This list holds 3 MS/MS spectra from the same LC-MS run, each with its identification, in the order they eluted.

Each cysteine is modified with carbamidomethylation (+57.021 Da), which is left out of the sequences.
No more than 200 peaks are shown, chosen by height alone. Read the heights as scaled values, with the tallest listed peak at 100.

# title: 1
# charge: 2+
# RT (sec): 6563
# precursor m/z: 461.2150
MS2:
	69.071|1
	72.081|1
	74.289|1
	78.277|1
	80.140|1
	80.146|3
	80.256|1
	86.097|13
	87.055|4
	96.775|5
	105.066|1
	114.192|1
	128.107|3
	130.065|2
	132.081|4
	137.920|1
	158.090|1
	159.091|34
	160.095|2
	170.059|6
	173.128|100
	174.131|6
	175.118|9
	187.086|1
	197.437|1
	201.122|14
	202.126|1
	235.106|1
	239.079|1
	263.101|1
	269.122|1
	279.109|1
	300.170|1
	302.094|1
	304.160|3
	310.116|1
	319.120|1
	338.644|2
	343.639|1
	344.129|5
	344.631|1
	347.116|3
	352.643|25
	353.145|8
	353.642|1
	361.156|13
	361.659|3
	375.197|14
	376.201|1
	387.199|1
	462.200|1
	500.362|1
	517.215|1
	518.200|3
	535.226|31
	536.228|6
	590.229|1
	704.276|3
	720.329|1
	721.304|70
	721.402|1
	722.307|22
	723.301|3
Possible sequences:
1. SIWCAER 0.99
Fragment assignments: 86.097 (imm. L/I); 158.090 (y1-NH3); 159.091 (imm. W); 160.095 (imm. W iso1); 173.128 (a2); 174.131 (a2 iso1); 175.118 (y1); 201.122 (b2); 202.126 (b2 iso1); 300.170 (internal IW); 304.160 (y2); 319.120 (internal WC-CO); 347.116 (internal WC); 352.643 (y5-NH3(2+)); 353.145 (y5-NH3(2+) iso1); 361.156 (y5(2+)); 361.659 (y5(2+) iso1); 375.197 (y3); 376.201 (y3 iso1); 387.199 (b3); 517.215 (y4-H2O); 518.200 (y4-NH3); 535.226 (y4); 536.228 (y4 iso1); 704.276 (y5-NH3); 721.304 (y5); 722.307 (y5 iso1)

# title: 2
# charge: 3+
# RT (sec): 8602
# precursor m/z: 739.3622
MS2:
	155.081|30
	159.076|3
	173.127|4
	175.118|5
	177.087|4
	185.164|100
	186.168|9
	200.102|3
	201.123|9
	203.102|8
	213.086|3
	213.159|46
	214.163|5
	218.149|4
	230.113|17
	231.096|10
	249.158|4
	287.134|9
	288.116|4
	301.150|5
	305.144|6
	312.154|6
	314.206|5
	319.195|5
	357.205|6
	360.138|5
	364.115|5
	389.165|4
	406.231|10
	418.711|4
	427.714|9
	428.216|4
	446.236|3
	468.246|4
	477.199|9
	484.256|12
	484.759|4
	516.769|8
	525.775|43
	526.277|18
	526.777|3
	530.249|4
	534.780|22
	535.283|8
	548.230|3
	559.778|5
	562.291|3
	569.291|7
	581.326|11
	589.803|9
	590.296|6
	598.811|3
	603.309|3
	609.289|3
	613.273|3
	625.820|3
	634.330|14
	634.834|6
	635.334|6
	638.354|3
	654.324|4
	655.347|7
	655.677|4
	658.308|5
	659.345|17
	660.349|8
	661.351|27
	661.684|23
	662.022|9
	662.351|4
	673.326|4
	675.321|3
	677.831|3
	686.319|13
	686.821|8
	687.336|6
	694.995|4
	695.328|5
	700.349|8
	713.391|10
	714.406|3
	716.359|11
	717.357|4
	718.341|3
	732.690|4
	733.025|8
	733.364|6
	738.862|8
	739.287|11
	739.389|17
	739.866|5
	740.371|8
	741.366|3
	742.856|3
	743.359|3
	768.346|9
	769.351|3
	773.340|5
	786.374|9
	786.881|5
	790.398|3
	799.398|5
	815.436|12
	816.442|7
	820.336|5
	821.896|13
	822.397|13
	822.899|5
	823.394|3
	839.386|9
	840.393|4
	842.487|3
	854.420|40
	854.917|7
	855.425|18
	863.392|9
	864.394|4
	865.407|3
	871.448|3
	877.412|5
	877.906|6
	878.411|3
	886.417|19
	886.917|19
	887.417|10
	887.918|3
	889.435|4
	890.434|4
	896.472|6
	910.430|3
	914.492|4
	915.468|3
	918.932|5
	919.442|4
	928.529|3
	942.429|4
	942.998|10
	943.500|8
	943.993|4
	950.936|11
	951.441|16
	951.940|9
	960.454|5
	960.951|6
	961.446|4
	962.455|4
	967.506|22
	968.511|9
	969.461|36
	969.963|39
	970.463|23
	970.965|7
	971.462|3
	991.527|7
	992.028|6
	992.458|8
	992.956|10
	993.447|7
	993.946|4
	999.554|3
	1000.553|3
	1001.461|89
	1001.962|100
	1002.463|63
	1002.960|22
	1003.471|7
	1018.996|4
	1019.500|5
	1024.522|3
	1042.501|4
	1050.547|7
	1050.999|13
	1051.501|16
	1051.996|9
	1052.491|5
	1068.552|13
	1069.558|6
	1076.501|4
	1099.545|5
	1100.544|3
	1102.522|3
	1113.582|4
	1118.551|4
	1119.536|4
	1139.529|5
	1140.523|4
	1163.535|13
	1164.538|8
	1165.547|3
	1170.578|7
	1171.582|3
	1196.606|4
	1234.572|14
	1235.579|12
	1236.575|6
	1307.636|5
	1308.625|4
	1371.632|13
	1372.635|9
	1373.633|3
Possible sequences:
1. IVTEEASLHASNVM[Oxidation]FYSTAK at M+2 0.99
Fragment assignments: 159.076 (internal AS); 185.164 (a2); 186.168 (a2 iso1); 201.123 (y2-NH3); 203.102 (internal TE-CO); 213.086 (internal TE-H2O); 213.159 (b2); 214.163 (b2 iso1); 218.149 (y2); 231.096 (internal TE); 288.116 (internal EAS); 301.150 (internal SNV); 314.206 (b3); 319.195 (y3); 360.138 (internal TEE); 406.231 (y4); 569.291 (y5); 654.324 (y12-CH4SO(2+)); 686.319 (y12(2+)); 686.821 (y12(2+) iso1); 716.359 (y6); 717.357 (precursor-CH4SO(3+)); 732.690 (precursor-H2O(3+)); 733.025 (precursor-NH3(3+)); 733.364 (precursor-NH3(3+) iso1); 742.856 (y13(2+)); 743.359 (y13(2+) iso1); 786.374 (y14(2+)); 786.881 (y14(2+) iso1); 799.398 (y7-CH4SO); 821.896 (y15(2+)); 822.397 (y15(2+) iso1); 822.899 (y15(2+) iso2); 823.394 (y15(2+) iso3); 854.420 (y16-CH4SO(2+)); 854.917 (y16-CH4SO(2+) iso1); 855.425 (y16-CH4SO(2+) iso2); 863.392 (y7); 864.394 (y7 iso1); 877.412 (y16-H2O(2+)); 877.906 (y16-NH3(2+)); 878.411 (y16-NH3(2+) iso1); 886.417 (y16(2+)); 886.917 (y16(2+) iso1); 887.417 (y16(2+) iso2); 887.918 (y16(2+) iso3); 918.932 (y17-CH4SO(2+)); 919.442 (y17-CH4SO(2+) iso1); 942.429 (y17-NH3(2+)); 950.936 (y17(2+)); 951.441 (y17(2+) iso1); 951.940 (y17(2+) iso2); 962.455 (y8); 969.461 (y18-CH4SO(2+)); 969.963 (y18-CH4SO(2+) iso1); 970.463 (y18-CH4SO(2+) iso2); 970.965 (y18-CH4SO(2+) iso3); 992.458 (y18-H2O(2+)); 992.956 (y18-H2O(2+) iso1); 1001.461 (y18(2+)); 1001.962 (y18(2+) iso1); 1002.463 (y18(2+) iso2); 1002.960 (y18(2+) iso3); 1018.996 (y19-CH4SO(2+)); 1019.500 (y19-CH4SO(2+) iso1); 1050.999 (y19(2+)); 1051.501 (y19(2+) iso1); 1051.996 (y19(2+) iso2); 1052.491 (y19(2+) iso3); 1076.501 (y9); 1163.535 (y10); 1164.538 (y10 iso1); 1165.547 (y10 iso2); 1170.578 (y11-CH4SO); 1171.582 (y11-CH4SO iso1); 1234.572 (y11); 1235.579 (y11 iso1); 1236.575 (y11 iso2); 1307.636 (y12-CH4SO); 1371.632 (y12); 1372.635 (y12 iso1); 1373.633 (y12 iso2)

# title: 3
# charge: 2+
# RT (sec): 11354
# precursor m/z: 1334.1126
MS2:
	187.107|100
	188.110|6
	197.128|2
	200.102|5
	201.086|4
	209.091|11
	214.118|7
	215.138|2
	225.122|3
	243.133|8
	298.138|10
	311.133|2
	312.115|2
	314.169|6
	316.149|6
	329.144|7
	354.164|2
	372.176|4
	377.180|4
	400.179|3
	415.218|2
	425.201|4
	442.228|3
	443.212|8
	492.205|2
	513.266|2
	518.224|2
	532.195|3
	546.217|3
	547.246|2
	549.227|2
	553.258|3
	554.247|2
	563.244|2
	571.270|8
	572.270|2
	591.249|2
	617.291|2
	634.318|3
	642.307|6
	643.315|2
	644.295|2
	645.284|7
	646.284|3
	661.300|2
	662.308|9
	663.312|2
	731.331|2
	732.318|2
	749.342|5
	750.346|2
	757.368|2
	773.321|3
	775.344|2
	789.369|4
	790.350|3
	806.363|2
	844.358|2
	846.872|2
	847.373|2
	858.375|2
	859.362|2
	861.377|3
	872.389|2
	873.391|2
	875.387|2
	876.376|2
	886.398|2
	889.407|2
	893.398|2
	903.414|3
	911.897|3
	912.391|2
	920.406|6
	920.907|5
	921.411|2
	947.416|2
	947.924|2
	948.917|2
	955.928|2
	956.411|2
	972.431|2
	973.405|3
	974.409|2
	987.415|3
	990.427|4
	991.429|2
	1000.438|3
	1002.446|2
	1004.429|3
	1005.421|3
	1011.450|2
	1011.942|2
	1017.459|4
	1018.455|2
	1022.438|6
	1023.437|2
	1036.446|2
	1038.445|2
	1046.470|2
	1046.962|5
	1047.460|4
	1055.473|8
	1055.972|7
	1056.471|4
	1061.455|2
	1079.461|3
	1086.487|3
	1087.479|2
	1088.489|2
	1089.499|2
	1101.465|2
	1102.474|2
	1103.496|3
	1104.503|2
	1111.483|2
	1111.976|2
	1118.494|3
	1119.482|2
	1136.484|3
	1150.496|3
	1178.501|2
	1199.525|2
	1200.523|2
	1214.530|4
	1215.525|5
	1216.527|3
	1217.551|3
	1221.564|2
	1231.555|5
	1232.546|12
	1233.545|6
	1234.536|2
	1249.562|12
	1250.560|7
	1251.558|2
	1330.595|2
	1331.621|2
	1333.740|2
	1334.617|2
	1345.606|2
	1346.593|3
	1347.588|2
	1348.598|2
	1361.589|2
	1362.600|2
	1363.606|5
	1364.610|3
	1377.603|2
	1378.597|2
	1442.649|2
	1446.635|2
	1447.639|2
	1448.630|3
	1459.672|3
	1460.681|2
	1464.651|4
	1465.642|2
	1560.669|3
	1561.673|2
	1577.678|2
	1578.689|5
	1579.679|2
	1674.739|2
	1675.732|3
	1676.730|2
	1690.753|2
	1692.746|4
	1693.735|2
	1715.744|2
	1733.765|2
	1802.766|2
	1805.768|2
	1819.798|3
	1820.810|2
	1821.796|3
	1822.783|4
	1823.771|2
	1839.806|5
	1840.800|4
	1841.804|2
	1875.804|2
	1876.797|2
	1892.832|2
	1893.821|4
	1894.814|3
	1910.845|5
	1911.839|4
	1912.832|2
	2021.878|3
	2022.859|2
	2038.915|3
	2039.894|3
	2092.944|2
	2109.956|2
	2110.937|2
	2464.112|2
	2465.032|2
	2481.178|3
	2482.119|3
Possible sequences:
1. VNYN[Deamidated]GISGSEGGINTNNFAQAELEPA 0.90
Fragment assignments: 187.107 (y2); 188.110 (y2 iso1); 200.102 (internal AQ); 201.086 (internal AE); 214.118 (b2); 215.138 (internal EL-CO); 225.122 (internal EL-H2O); 243.133 (internal EL); 298.138 (y3-H2O); 311.133 (internal QAE-H2O); 314.169 (internal AEL); 316.149 (y3); 329.144 (internal QAE); 354.164 (internal ELE-H2O); 372.176 (internal ELE); 377.180 (b3); 400.179 (internal AQAE); 442.228 (internal QAEL); 443.212 (internal AELE); 492.205 (b4); 532.195 (b5-NH3); 549.227 (b5); 634.318 (a6); 644.295 (b6-H2O); 645.284 (b6-NH3); 646.284 (b6-NH3 iso1); 662.308 (b6); 663.312 (b6 iso1); 731.331 (b7-H2O); 732.318 (b7-NH3); 749.342 (b7); 750.346 (b7 iso1); 757.368 (y7); 806.363 (b8); 875.387 (b9-H2O); 876.376 (b9-NH3); 893.398 (b9); 1004.429 (b10-H2O); 1022.438 (b10); 1023.437 (b10 iso1); 1061.455 (b11-H2O); 1079.461 (b11); 1136.484 (b12); 1221.564 (a13); 1231.555 (b13-H2O); 1232.546 (b13-NH3); 1233.545 (b13-NH3 iso1); 1249.562 (b13); 1250.560 (b13 iso1); 1251.558 (b13 iso2); 1345.606 (b14-H2O); 1363.606 (b14); 1364.610 (b14 iso1); 1446.635 (b15-H2O); 1447.639 (b15-H2O iso1); 1448.630 (b15-H2O iso2); 1464.651 (b15); 1465.642 (b15 iso1); 1578.689 (b16); 1674.739 (b17-H2O); 1675.732 (b17-H2O iso1); 1676.730 (b17-H2O iso2); 1692.746 (b17); 1822.783 (b18-NH3); 1823.771 (b18-NH3 iso1); 1839.806 (b18); 1840.800 (b18 iso1); 1841.804 (b18 iso2); 1892.832 (b19-H2O); 1893.821 (b19-NH3); 1894.814 (b19-NH3 iso1); 1910.845 (b19); 1911.839 (b19 iso1); 1912.832 (b19 iso2); 2021.878 (b20-NH3); 2038.915 (b20); 2109.956 (b21)

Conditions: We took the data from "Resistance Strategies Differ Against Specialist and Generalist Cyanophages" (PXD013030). The sample: organism: Synechococcus; treatment: cyanophage infection. Digestion protease: trypsin. The instrument was Q Exactive, and the fragmentation method was HCD.